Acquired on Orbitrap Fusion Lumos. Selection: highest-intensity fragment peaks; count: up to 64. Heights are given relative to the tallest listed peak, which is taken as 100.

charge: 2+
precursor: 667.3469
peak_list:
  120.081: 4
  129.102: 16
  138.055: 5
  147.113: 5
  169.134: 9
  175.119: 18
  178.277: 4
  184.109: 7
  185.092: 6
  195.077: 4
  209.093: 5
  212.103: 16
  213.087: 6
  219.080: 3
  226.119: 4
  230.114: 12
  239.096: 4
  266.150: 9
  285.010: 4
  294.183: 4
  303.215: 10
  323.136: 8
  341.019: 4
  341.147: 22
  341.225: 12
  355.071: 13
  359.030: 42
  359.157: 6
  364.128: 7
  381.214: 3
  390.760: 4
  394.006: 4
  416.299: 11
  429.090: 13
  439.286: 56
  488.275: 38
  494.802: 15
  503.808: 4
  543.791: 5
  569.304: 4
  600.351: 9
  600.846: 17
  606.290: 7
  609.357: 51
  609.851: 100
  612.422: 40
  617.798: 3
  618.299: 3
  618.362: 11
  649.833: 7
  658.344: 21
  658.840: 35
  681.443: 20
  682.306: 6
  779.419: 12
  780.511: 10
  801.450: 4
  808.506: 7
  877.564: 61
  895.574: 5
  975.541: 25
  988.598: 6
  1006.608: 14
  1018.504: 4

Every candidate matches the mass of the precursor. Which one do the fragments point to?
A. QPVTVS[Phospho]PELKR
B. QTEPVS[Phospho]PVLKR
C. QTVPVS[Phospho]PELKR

B = QTEPVS[Phospho]PVLKR.

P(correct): 99%
Identified fragments: {"175.12": "y1", "212.10": "b2-H2O", "213.09": "b2-NH3", "230.11": "b2", "303.22": "y2", "341.15": "b3-H2O", "341.23": "y6-H3PO4++", "359.16": "b3", "364.13": "internal PVS[Phospho]", "390.76": "y7-H3PO4++", "416.30": "y3", "439.29": "y8-H3PO4++", "488.28": "y8++", "503.81": "y9-H3PO4++", "543.79": "y9-H2O++", "612.42": "y5", "618.36": "parent-H3PO4++", "658.34": "parent-H2O++", "658.84": "parent-NH3++", "681.44": "y6-H3PO4", "779.42": "y6", "780.51": "y7-H3PO4", "877.56": "y8-H3PO4", "975.54": "y8", "1006.61": "y9-H3PO4"}